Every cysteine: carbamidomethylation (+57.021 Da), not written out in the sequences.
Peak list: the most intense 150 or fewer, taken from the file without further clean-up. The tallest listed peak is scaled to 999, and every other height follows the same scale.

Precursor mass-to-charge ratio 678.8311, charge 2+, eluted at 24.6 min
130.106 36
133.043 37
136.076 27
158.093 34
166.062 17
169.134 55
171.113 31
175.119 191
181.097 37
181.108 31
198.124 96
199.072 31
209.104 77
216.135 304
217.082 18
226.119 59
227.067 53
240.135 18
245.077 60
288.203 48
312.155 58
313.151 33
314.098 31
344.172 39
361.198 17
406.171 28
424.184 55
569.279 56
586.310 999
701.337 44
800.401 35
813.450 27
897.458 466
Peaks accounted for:
y1 175.12
y2 361.20
y4 586.31
y5 701.34
y6 800.40
y7 897.46
b2 245.08
y1-NH3 158.09
y2-NH3 344.17
y4-NH3 569.28
b2-H2O 227.07
b3-H2O 314.10
a2 217.08
internal-PQ-CO 198.12
internal-SK 216.14
internal-PQ 226.12
internal-PVD 312.16
Possible identities:
* EDSKPVDPQWR [0.99]
Chemical formula: C59H89N17O20; Monoisotopic mass: 1355.6470 Da; Precursor error: +0.5 ppm; Matched intensity: 81%; Cleavages seen: 7 of 10; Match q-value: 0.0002; Protein match: Serpin family D member 1 (SERPIND1, F7BM31); Position in protein: 32-42; Precursor neutral mass: 1355.648 Da

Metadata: The sample analysed here came from Equus caballus. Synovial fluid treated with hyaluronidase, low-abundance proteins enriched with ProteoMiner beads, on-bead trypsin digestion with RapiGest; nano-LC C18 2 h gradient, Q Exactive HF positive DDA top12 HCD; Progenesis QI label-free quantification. Protease for the digest: trypsin.